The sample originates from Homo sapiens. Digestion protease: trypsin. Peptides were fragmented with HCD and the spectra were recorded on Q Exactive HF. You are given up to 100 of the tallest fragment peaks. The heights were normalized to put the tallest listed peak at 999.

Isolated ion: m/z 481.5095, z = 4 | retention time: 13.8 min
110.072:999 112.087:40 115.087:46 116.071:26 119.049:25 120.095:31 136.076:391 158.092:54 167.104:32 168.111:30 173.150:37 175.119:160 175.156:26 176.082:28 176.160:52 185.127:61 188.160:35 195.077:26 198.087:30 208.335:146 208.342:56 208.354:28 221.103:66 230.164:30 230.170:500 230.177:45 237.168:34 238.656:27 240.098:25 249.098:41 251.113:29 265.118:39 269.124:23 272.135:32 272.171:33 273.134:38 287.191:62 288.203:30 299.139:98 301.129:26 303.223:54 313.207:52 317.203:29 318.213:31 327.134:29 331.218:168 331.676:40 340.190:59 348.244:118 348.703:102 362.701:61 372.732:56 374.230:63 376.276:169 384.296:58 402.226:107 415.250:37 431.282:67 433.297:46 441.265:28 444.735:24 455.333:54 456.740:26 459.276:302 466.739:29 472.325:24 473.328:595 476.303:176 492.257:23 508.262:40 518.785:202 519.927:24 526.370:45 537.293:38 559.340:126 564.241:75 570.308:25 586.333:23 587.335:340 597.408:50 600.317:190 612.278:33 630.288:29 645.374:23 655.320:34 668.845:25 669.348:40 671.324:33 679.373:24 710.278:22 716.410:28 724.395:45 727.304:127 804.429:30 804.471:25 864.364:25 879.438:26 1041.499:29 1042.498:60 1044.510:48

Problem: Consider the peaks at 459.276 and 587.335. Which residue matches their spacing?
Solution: They sit 128.059 apart, and that matches glutamine (Q) (residue mass 128.059).

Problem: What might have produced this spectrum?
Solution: {"[+229.1629]-TQQHYYERDPK[+229.1629]": "99%"}

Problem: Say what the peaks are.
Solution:
110.072 immonium H
473.328 y2
230.170 tag ion
136.076 immonium Y
587.335 b3
459.276 b2
518.785 y6++
600.317 y7++
376.276 y1
331.218 b1
559.340 a3
299.139 int. YY-CO
564.241 int. YERD
431.282 a2
362.701 b4++
372.732 y4++
303.223 a1
724.395 b4
669.348 y8++ iso1
112.087 immonium R-NH3
273.134 int. HY-CO
237.168 y2++
612.278 int. YYER
272.135 int. RD
327.134 int. YY
441.265 b2-H2O
301.129 int. HY
570.308 b3-NH3
668.845 y8++

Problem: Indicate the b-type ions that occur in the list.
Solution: b1, b2, b3 and b4.

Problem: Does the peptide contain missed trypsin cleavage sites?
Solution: Total missed: 1 (after R8).